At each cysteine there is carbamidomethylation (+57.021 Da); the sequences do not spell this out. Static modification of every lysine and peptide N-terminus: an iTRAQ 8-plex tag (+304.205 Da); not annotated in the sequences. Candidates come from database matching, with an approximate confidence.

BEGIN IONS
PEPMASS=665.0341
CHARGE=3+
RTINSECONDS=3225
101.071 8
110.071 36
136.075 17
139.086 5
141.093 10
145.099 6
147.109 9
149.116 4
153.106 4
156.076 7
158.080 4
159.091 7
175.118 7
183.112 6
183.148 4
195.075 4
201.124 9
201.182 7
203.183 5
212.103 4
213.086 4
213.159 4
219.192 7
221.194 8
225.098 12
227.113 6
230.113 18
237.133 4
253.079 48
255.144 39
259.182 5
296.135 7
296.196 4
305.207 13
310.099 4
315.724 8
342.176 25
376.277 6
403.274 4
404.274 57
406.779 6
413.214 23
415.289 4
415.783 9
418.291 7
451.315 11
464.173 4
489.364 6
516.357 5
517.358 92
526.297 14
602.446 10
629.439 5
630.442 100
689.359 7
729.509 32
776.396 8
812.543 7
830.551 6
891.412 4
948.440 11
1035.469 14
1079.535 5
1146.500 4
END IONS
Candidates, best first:
1. VLLVTQSGDSYLASHV, probability 0.99
Molecular formula: C82[13C]7H145N22[15N]O28; Matched intensity: 70%; Backbone bonds with an ion: 14 of 15; Protein match: Putative peroxisomal N(1)-acetyl-spermine/spermidine oxidase-like isoform X1 (C7M84_021663, A0A423U8D3); Cleavage: one end was not made by the enzyme; Order not fixed by the main ion series: H15-V16
Assignments: y2 (255.144), y3 (342.176), y4 (413.214), y5 (526.297), y6 (689.359), y7 (776.396), y8 (891.412), y9 (948.440), y10 (1035.469), b1 (404.274), b2 (517.358), b3 (630.442), b4 (729.509), b5 (830.551), y2-H2O (237.133), y11-NH3 (1146.500), b5-H2O (812.543), a2 (489.364), a3 (602.446), VT-H2O internal (183.112), VT internal (201.124), TQ-H2O internal (212.103), LV internal (213.159), SH internal (225.098), TQ internal (230.113), ASH internal (296.135), immonium Q (101.071), immonium H (110.071), immonium Y (136.075)

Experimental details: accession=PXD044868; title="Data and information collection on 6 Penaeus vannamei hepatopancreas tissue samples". The sample under study is from Penaeus vannamei. Experimental condition: material: hepatopancreas; treatment: white spot syndrome virus infection; time: 12 h post infection. Digestion enzyme: trypsin. Analysis was carried out on Q Exactive HF.